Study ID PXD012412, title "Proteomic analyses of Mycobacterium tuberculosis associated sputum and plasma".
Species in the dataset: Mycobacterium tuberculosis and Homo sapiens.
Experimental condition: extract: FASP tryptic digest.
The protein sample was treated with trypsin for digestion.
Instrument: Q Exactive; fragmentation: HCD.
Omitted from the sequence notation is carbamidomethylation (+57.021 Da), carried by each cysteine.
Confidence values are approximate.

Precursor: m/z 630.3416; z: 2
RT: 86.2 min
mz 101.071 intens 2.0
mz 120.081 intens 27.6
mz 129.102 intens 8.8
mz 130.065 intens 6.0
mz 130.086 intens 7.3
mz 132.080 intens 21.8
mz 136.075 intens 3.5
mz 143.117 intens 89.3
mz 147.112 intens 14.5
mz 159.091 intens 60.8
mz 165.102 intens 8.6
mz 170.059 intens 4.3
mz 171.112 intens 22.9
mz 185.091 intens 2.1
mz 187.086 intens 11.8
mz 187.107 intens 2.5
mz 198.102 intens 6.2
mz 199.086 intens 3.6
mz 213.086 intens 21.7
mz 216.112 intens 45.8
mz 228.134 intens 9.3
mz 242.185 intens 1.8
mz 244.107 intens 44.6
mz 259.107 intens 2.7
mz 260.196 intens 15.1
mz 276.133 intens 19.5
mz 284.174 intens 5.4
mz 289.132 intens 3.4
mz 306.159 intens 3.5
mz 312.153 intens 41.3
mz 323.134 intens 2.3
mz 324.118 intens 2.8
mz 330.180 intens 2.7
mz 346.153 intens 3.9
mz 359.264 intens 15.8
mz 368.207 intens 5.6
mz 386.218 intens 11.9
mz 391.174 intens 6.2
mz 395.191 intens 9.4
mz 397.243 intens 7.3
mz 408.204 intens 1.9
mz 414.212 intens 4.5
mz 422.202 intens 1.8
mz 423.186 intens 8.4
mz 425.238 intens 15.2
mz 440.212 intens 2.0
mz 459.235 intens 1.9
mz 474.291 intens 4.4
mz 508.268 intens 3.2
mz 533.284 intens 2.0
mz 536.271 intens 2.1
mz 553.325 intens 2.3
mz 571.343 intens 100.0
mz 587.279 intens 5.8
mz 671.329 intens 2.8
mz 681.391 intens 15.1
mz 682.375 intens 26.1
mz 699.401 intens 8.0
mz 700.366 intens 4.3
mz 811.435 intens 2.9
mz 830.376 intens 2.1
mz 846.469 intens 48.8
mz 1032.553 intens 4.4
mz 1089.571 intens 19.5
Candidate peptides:
* GIGWFQPDVLK - 0.99
Mods: none; Monoisotopic mass: 1258.6710 Da; Precursor error: -1.9 ppm; Backbone bonds with an ion: 9 of 10; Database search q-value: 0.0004; Protein match: BPI fold-containing family B member 1 (BPIFB1, Q8TDL5); Location: 413-423; Order not fixed by the main ion series: G1-I2
Peak identities: 101.071 (Imm-Q); 120.081 (Imm-F); 129.102 (y1-H2O); 130.086 (y1-NH3); 143.117 (a2); 147.112 (y1); 159.091 (Imm-W); 171.112 (b2); 185.091 (int PD-CO); 213.086 (int PD); 216.112 (int GW-CO); 228.134 (b3); 242.185 (y2-H2O); 244.107 (int GW); 260.196 (y2); 276.133 (int FQ); 312.153 (int PDV); 359.264 (y3); 386.218 (a4); 391.174 (int GWF); 414.212 (b4); 425.238 (int PDVL); 440.212 (int QPDV); 474.291 (y4); 508.268 (y8-NH3++); 571.343 (y5); 671.329 (b6-H2O); 681.391 (y6-H2O); 682.375 (y6-NH3); 699.401 (y6); 846.469 (y7); 1032.553 (y8); 1089.571 (y9)